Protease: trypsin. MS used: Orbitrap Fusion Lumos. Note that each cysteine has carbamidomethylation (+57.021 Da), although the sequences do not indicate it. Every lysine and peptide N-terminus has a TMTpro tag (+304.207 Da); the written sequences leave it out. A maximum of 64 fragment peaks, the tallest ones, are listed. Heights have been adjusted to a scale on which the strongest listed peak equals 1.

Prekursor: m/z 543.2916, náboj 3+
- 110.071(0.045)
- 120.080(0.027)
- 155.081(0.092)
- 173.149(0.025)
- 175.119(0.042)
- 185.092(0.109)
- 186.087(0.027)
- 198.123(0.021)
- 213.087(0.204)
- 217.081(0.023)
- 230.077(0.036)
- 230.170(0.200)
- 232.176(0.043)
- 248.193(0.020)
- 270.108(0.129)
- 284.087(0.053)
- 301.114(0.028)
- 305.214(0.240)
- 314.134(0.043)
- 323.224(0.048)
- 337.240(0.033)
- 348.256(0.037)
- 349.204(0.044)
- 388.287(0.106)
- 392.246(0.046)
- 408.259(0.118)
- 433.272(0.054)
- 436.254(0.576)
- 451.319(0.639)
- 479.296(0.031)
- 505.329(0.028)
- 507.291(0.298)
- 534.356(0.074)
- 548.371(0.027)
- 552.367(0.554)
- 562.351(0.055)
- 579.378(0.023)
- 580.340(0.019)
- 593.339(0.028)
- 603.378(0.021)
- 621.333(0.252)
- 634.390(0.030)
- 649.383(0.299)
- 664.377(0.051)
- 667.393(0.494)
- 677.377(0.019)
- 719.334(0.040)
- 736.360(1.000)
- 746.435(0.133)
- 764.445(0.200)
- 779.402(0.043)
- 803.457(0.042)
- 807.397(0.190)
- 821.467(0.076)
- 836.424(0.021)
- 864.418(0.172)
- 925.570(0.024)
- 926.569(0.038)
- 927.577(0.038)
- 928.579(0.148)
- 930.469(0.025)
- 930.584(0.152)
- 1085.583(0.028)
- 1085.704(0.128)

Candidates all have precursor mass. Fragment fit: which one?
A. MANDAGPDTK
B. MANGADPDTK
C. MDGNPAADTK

A, namely MANDAGPDTK.

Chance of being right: 99%
Peak assignments: 155.08: GP internal, 185.09: PD-CO internal, 186.09: AN internal, 213.09: PD internal, 217.08: DT internal, 230.08: ND internal, 270.11: GPD internal, 301.11: AND internal, 305.21: tag ion, 314.13: PDT internal, 408.26: a1, 436.25: b1, 451.32: y1, 479.30: a2, 507.29: b2, 534.36: y2-H2O, 552.37: y2, 593.34: a3, 621.33: b3, 649.38: y3-H2O, 667.39: y3, 719.33: b4-NH3, 736.36: b4, 746.44: y4-H2O, 764.45: y4, 779.40: a5, 803.46: y5-H2O, 807.40: b5, 821.47: y5, 836.42: a6, 864.42: b6